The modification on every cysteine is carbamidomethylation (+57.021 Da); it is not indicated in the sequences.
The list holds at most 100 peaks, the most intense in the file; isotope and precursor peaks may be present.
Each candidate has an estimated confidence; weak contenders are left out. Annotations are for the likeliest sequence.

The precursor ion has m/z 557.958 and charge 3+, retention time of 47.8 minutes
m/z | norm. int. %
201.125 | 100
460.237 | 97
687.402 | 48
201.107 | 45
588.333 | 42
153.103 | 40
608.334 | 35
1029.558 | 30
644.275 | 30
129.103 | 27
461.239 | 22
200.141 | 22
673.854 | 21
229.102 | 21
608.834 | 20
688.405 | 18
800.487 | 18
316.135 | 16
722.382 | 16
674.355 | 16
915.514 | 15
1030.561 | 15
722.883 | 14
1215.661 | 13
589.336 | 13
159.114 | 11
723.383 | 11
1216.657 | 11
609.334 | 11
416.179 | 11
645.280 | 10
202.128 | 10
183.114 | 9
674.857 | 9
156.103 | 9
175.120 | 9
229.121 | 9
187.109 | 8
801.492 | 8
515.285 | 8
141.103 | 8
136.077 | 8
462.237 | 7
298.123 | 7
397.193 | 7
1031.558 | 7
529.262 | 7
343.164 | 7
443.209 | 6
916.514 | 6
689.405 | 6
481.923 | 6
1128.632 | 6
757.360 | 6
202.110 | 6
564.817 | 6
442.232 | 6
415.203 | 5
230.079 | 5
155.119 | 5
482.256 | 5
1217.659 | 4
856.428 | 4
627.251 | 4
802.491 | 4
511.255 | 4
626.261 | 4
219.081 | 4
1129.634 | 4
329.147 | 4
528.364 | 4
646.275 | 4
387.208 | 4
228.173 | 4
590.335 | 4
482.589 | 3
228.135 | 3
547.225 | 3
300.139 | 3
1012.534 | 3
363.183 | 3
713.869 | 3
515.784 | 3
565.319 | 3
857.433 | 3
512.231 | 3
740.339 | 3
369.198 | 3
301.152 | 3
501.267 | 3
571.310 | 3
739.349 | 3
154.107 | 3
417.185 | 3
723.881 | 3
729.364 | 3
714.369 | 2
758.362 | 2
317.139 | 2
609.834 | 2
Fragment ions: 175.120: y1+ | 363.183: y3+ | 460.237: y4+ | 588.333: y5+ | 687.402: y6+ | 800.487: y7+ | 915.514: y8+ | 1029.558: y9+ | 515.285: y9++ | 1128.632: y10+ | 564.817: y10++ | 1215.661: y11+ | 608.334: y11++ | 673.854: y12++ | 722.382: y13++ | 481.923: y13+++ | 229.121: b2+ | 757.360: b7+ | 443.209: y4-NH3+ | 571.310: y5-NH3+ | 1012.534: y9-NH3+ | 713.869: y13-NH3++ | 739.349: b7-H2O+ | 740.339: b7-NH3+ | 201.125: a2+ | 729.364: a7+ | 159.114: internal SV-CO | 187.109: internal SV | 201.107: internal PM-CO | 219.081: internal MS | 228.173: internal VK | 229.102: internal PM | 230.079: internal ND | 298.123: internal PMS-H2O | 301.152: internal SVN | 316.135: internal PMS | 329.147: internal VND | 343.164: internal NDI | 415.203: internal PMSV | 416.179: internal SVND | 442.232: internal VNDI | 644.275: internal PMSVND | 202.110: internal PM-CO 13C | 202.128: a2+ 13C | 317.139: internal PMS 13C | 417.185: internal SVND 13C | 461.239: y4+ 13C | 482.256: y13+++ 13C | 482.589: y13+++ 13C2 | 515.784: y9++ 13C | 565.319: y10++ 13C | 589.336: y5+ 13C | 590.335: y5+ 13C2 | 608.834: y11++ 13C | 609.334: y11++ 13C2 | 609.834: y11++ 13C3 | 645.280: internal PMSVND 13C | 674.355: y12++ 13C | 674.857: y12++ 13C2 | 688.405: y6+ 13C | 689.405: y6+ 13C2 | 714.369: y13-NH3++ 13C | 722.883: y13++ 13C | 723.383: y13++ 13C2 | 723.881: y13++ 13C3 | 758.362: b7+ 13C | 801.492: y7+ 13C | 802.491: y7+ 13C2 | 916.514: y8+ 13C | 1030.561: y9+ 13C | 1031.558: y9+ 13C2 | 1129.634: y10+ 13C | 1216.657: y11+ 13C | 1217.659: y11+ 13C2
Best candidate: N[Deamidated]IPMSVNDIVKPGMR, 0.99
Modified residues: deamidation on N1
Formula: C71H122N20O22S2
Cleavages seen: 12 of 14
Protein's organism: Homo sapiens
Order not shown by the fragments: N1-I2, G13-M14

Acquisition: Source organism: Homo sapiens. Digested with trypsin. Fragmentation by HCD.